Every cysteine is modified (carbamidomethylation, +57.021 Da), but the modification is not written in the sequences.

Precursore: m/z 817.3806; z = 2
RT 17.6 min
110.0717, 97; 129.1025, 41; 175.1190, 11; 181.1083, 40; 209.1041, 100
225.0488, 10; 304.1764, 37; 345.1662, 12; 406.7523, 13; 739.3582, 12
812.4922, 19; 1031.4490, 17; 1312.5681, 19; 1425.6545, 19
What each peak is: 175.12 = y1 +R, 739.36 = y5, 1031.45 = y7 +EY, 1312.57 = y10 +GSH, 1425.65 = y11 +L, 209.10 = b2 +HA, 304.18 = b3-H2O, 181.11 = a2, 110.07 = imm. H
Shortlist:
1. HALGSHEYIQYCR: high
Formula: C71H104N22O21S
Calculated monoisotopic mass: 1632.7467 Da
Precursor error: -0.0 ppm
From protein: Phosphatidylinositol 4-phosphate 3-kinase C2 domain-containing subunit beta (PIK3C2B, O00750)
Location: 439-451
Organism: Homo sapiens

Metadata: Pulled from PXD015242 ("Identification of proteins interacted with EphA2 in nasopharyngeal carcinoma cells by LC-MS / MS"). The analysed material came from Homo sapiens. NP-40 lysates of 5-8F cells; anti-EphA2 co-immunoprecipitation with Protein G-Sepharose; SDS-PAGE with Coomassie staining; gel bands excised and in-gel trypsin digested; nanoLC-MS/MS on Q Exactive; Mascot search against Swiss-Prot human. Sample conditions: strain: 5-8F nasopharyngeal carcinoma cell line; material: cell lysate; health: nasopharyngeal carcinoma; extract: anti-EphA2 co-immunoprecipitate, SDS-PAGE in-gel tryptic digest. Proteins were proteolysed with trypsin. The fragmentation method was HCD, and the measurements were made on Q Exactive.